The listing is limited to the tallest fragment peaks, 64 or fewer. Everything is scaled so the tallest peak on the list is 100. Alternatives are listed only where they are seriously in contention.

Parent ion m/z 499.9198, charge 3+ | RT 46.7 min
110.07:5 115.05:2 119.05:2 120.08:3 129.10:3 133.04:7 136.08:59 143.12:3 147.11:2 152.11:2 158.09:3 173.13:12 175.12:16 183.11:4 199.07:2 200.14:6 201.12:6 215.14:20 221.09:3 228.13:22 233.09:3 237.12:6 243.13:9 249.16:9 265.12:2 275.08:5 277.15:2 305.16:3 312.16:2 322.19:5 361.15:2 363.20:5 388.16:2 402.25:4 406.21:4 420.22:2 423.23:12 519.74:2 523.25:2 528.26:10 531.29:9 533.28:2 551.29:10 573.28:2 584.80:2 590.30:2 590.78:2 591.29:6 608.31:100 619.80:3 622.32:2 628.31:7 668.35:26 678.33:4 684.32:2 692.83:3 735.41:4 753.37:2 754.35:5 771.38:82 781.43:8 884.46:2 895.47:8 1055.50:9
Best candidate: LESLC[+57.0215]NIHENIR (0.99)
Elemental formula: C62H104N20O21S
Monoisotopic mass: 1496.7406 Da
Mass error: -2.0 ppm
Bonds covered: 10 of 11
Protein: Coatomer subunit alpha (copa, A0A8C4DT67)
Residues: 518-529
Species: Dicentrarchus labrax
Measured neutral mass: 1496.738 Da
Ions assigned:
110.07 5 immonium H
115.05 2 ?
119.05 2 ?
120.08 3 ?
129.10 3 ?
133.04 7 immonium C(cam)
136.08 59 ?
143.12 3 ?
147.11 2 ?
152.11 2 ?
158.09 3 y1-NH3
173.13 12 ?
175.12 16 y1
183.11 4 ?
199.07 2 ?
200.14 6 ?
201.12 6 ?
215.14 20 a2
221.09 3 ?
228.13 22 ?
233.09 3 ?
237.12 6 ?
243.13 9 b2
249.16 9 ?
265.12 2 ?
275.08 5 ?
277.15 2 ?
305.16 3 ?
312.16 2 b3-H2O
322.19 5 ?
361.15 2 int(SLC[+57.0215])
363.20 5 ?
388.16 2 int(LC[+57.0215]N)
402.25 4 y3
406.21 4 ?
420.22 2 ?
423.23 12 ?
519.74 2 y8-NH3++
523.25 2 ?
528.26 10 y8++
531.29 9 y4
533.28 2 ?
551.29 10 ?
573.28 2 ?
584.80 2 y9++
590.30 2 ?
590.78 2 ?
591.29 6 ?
608.31 100 ?
619.80 3 y10-NH3++
622.32 2 ?
628.31 7 y10++
668.35 26 y5
678.33 4 ?
684.32 2 y11-NH3++
692.83 3 y11++
735.41 4 ?
753.37 2 ?
754.35 5 ?
771.38 82 ?
781.43 8 y6
884.46 2 ?
895.47 8 y7
1055.50 9 y8

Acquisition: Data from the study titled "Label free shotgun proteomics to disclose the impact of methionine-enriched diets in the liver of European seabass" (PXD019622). Derived from Dicentrarchus labrax. Sample details: material: liver; time: 85 days of feeding. Enzyme: trypsin. Source instrument: Q Exactive.